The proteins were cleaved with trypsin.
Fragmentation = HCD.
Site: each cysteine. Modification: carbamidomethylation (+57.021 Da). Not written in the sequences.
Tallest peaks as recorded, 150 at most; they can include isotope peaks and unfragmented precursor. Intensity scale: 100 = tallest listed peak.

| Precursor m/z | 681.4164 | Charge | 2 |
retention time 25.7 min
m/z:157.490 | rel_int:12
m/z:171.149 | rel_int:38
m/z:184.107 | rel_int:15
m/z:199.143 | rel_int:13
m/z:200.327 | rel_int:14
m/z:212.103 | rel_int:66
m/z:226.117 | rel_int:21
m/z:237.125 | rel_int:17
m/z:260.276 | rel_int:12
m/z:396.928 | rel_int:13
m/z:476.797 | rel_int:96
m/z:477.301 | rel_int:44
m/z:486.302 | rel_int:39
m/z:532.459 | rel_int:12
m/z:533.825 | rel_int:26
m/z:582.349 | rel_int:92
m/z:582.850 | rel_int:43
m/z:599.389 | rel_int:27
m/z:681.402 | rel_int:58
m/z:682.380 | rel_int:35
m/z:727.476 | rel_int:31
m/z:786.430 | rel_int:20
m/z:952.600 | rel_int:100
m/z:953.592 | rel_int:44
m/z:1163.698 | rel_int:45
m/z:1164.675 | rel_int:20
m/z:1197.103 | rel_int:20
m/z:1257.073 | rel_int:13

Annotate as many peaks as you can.
171.149 [a2], 184.107 [int PN-CO], 199.143 [b2], 212.103 [int PN], 226.117 [int PQ], 476.797 [y8(2+)], 477.301 [y8(2+) isotope], 486.302 [y4], 533.825 [y9(2+)], 582.349 [y10(2+)], 582.850 [y10(2+) isotope], 599.389 [y5], 727.476 [y6], 952.600 [y8], 1163.698 [y10]

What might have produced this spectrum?
VVPNPQKLPITR (0.99)

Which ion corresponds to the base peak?
The peak at m/z 952.600 belongs to y8, i.e. the last 8 residues (PQKLPITR), charge 1+.

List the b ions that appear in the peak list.
b2.

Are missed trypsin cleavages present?
1; cleavage was missed after K7.

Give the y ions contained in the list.
y4, y5, y6, y8, y9 and y10.